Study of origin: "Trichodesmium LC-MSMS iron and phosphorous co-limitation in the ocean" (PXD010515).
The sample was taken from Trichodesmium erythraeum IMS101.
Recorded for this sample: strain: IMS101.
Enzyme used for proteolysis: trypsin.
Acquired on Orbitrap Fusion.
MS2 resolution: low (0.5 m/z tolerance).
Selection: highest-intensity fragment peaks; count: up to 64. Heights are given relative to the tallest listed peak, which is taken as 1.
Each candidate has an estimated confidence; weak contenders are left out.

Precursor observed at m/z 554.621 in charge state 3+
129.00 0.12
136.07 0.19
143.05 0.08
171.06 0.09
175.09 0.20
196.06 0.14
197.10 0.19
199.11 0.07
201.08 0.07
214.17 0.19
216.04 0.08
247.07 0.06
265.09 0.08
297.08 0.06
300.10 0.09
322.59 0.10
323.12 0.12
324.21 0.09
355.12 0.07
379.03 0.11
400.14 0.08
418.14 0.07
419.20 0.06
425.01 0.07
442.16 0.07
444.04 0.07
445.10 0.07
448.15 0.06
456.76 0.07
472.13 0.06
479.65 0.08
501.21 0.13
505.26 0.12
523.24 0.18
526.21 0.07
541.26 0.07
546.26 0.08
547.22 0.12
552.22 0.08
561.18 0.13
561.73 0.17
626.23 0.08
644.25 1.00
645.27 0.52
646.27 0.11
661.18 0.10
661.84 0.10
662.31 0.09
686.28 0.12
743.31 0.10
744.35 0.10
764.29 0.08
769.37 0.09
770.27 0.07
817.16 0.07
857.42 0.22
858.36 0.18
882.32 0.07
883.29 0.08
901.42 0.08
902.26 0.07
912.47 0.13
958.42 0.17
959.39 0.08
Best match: QIVAEYTNVPEKDR
Confidence in the match: very high
Modifications: none
Molecular formula: C72H116N20O25
Intensity explained: 51%
Bond coverage: 9 of 13
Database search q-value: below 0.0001
Source protein: ATP-dependent zinc metalloprotease FtsH (ftsH, Q10W04)
Location: 610-623
Species: Trichodesmium erythraeum
Measured neutral mass: 1660.841 Da
Fragment assignments:
136.07,immonium Y
175.09,y1
214.17,a2
322.59,y5++
323.12,b3-H2O
400.14,y3-H2O
418.14,y3
479.65,y8++
523.24,b5-H2O
541.26,b5
547.22,y4
552.22,y9-H2O++
561.73,y9++
644.25,y5
645.27,y5 isotope
661.18,y11++
686.28,b6-H2O
743.31,y6
857.42,y7
901.42,b8-H2O
958.42,y8
959.39,y8 isotope